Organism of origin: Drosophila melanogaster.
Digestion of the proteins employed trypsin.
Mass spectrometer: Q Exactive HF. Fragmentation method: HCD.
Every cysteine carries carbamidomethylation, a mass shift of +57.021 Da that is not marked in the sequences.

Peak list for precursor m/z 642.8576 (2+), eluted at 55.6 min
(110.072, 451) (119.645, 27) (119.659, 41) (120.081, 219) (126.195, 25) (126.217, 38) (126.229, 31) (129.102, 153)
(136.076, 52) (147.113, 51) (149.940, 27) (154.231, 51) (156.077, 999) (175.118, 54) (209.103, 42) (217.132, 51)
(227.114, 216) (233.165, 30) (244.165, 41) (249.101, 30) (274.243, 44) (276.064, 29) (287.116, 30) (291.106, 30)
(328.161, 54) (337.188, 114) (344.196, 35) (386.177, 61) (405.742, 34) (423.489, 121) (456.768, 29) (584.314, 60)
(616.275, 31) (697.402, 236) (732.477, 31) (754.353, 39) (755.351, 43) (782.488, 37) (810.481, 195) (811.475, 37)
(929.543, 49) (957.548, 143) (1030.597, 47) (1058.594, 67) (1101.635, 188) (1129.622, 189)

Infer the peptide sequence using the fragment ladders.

Precursor (2+) at m/z 642.8576: neutral mass 1283.701 Da.

The y series is read from the C-terminus and starts from water plus a proton (19.018):
y1 156.077: +137.059 = H
y2 227.114: +71.037 = A
y3 328.161: +101.047 = T
Step from the final y ion to the whole peptide (MH+): 956.55 = a gap, left open

In the b series, reading runs from the N-terminus and begins at a proton (1.007):
b 386.177: +385.170 = a gap, left open
b 584.314: +198.137 = a mass that would fit V + V
b 697.402: +113.088 = L/I
b 810.481: +113.079 = L/I
b 957.548: +147.067 = F
b 1058.594: +101.046 = T
Subtracting water and the last b ion from MH+: 208.10 = perhaps A + H (order unknown)

That gives <385.170><198.137>LLFTAH; these steps do not settle the rest. I and L are not distinguished.

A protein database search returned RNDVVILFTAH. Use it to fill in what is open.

RND weighs 385.171, for the gap of 385.170.
VV weighs 198.137, for the gap of 198.137.
Its calculated mass is 1283.699 Da, and the precursor gives 1283.701.

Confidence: 0.99
Assignments:
110.072	imm. H
120.081	imm. F
156.077	y1
209.103	y2-H2O
227.114	y2
328.161	y3
386.177	b3
405.742	b7++
584.314	b5
697.402	b6
782.488	a7
810.481	b7
957.548	b8
1030.597	a9
1058.594	b9